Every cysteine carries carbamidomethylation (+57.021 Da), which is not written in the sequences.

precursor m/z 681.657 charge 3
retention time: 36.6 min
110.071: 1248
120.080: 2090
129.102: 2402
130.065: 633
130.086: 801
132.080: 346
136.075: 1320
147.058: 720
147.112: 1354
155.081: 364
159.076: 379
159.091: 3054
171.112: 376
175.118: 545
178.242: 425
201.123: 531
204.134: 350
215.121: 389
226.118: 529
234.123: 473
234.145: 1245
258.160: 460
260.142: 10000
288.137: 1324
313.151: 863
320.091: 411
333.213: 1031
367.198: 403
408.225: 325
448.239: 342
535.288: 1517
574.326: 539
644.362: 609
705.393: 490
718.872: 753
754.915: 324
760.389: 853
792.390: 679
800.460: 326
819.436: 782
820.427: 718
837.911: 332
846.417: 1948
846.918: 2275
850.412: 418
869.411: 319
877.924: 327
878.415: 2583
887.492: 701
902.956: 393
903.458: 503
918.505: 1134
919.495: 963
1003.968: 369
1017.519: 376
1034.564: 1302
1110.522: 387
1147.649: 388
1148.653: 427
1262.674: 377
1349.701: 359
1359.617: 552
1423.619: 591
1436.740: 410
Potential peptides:
1. (+43.01)-MIGDM(+15.99)SSDIFSRPVDVSK | moderate
Annotated peaks: y1 147.112, y2 234.145, y3 333.213, y4 448.239, y6 644.362, y7 800.460, y8 887.492, y9 1034.564, y10 1147.649, y10^2+ 574.326, y11 1262.674, y12 1349.701, y13 1436.740, y13^2+ 718.872, y14^2+ 792.390, y16^2+ 878.415, b2 288.137, y1-H2O 129.102, y1-NH3 130.086, y14-CH4SO^2+ 760.389, y16-CH4SO^2+ 846.417, y16-H2O^2+ 869.411, a1 147.058, a2 260.142, int. IG 171.112, int. GDM(+15.99) 320.091, imm. F 120.080, y16-CH4SO^2+ isotope 846.918, y10 isotope 1148.653

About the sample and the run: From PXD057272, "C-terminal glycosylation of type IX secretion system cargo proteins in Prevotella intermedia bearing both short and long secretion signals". Organism(s): Prevotella intermedia ATCC 25611 = DSM 20706. The proteins had been digested by trypsin. Instrument = Orbitrap Fusion Lumos.